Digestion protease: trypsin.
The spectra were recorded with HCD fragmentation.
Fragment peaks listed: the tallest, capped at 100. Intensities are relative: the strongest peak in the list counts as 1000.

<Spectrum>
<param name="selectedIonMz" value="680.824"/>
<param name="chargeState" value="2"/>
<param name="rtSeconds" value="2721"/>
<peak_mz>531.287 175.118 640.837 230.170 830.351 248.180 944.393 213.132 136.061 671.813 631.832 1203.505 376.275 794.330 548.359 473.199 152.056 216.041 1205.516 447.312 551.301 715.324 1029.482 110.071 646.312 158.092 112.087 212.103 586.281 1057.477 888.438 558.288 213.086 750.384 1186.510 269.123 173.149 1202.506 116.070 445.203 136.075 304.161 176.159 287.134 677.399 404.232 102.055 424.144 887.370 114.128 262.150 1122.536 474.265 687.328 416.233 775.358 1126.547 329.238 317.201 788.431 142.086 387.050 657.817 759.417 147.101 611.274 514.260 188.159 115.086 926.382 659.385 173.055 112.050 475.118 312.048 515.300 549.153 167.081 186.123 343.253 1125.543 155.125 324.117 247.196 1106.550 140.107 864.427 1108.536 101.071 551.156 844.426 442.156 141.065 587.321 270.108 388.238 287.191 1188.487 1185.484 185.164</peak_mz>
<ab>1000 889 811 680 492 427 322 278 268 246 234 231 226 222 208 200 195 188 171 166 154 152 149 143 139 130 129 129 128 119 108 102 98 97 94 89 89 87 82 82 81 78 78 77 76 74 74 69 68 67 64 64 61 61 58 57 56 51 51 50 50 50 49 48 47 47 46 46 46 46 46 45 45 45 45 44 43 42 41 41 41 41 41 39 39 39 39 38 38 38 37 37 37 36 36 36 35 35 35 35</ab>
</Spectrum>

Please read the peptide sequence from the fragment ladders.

Precursor (2+) at m/z 680.824: neutral mass 1359.633 Da.

y ions in order from the C-terminus, measured from water plus a proton (19.018):
y1 175.118: +156.100 = R
y2 304.161: +129.043 = E
y4 474.265: +170.104 = a gap consistent with A + V, or G + L/I
y5 531.287: +57.022 = G
y6 646.312: +115.025 = D
y7 775.358: +129.046 = E
y8 888.438: +113.080 = L/I
Remaining mass between the last y ion and MH+: 472.20 = Y(+79.97) with the terminal +229.16

b series, read from the N-terminus, starting from a proton (1.007):
b1 473.199: +472.192 = Y(+79.97) with the terminal +229.16
b2 586.281: +113.082 = L/I
b3 715.324: +129.043 = E
b4 830.351: +115.027 = D
b5 887.370: +57.019 = G
b6 944.393: +57.023 = G
b7 1057.477: +113.084 = L/I
b8 1186.510: +129.033 = E
Gap between the last b ion and the whole peptide (MH+, less water): 156.12 = R

Peptide match (+229.16)-Y(+79.97)LEDGGLER; calc. mass 1359.627 Da. The steps do not tell L from I, so the letters chosen there are not shown by the ladders.

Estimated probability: 90%
Peak identities:
ion	m/z
y5	531.287
y1	175.118
cleaved tag	230.170
b4	830.351
b6	944.393
p-H2O 2+	671.813
p-H3PO4 2+	631.832
b1	473.199
imm Y(ph)	216.041
b3	715.324
a7	1029.482
y6	646.312
y1-NH3	158.092
imm R-NH3	112.087
b2	586.281
b7	1057.477
y8	888.438
a2	558.288
b8	1186.510
a1	445.203
imm Y	136.075
y2	304.161
y2-NH3	287.134
imm E	102.055
b5	887.370
y4	474.265
a3	687.328
y7	775.358
y5-NH3	514.260
b6-H2O	926.382